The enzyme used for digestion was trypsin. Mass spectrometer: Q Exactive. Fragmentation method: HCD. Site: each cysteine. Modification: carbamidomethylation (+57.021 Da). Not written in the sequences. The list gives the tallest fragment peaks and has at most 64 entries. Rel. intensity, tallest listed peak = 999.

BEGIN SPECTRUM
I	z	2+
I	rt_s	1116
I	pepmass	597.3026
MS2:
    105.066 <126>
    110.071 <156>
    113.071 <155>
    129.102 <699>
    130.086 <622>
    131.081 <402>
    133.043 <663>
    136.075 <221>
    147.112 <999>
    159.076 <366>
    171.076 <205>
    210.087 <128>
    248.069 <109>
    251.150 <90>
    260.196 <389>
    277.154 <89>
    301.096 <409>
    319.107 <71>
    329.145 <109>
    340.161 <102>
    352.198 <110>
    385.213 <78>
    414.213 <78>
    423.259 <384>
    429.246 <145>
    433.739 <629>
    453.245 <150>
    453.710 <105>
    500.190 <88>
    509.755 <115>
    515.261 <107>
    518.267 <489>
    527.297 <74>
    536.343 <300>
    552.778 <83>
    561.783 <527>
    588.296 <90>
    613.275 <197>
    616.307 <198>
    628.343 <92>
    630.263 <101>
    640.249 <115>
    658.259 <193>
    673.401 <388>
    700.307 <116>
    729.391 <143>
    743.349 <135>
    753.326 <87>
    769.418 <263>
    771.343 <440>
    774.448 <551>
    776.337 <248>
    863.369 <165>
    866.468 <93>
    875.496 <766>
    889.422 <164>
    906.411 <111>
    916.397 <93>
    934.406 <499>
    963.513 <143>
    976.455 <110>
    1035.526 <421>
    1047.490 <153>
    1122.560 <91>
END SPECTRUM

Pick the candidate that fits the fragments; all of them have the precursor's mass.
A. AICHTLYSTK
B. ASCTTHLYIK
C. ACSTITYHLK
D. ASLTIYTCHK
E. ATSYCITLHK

Answer: B
Number of matched b and y ions: 4 for A, 17 for B, 9 for C, 7 for D and 4 for E.

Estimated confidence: 0.99
Annotation:
immonium H: 110.071
y(1)-18: 129.102
y(1)-17: 130.086
a(2): 131.081
immonium C(cam): 133.043
immonium Y: 136.075
y(1): 147.112
b(2): 159.076
int SC: 248.069
int HL: 251.150
y(2): 260.196
int LY: 277.154
b(3)-18: 301.096
b(3): 319.107
int TTH: 340.161
int THL: 352.198
int HLY: 414.213
y(3): 423.259
y(7)-18(2+): 429.246
int TTHL: 453.245
int CTTH: 500.190
y(8)-17(2+): 509.755
int THLY: 515.261
y(8)(2+): 518.267
int HLYI: 527.297
y(4): 536.343
y(9)-18(2+): 552.778
y(9)(2+): 561.783
p-18(2+): 588.296
a(6): 630.263
b(6)-18: 640.249
b(6): 658.259
y(5): 673.401
a(7): 743.349
b(7)-18: 753.326
b(7): 771.343
y(6): 774.448
y(7): 875.496
a(8): 906.411
b(8)-18: 916.397
b(8): 934.406
y(8): 1035.526
b(9): 1047.490
y(9): 1122.560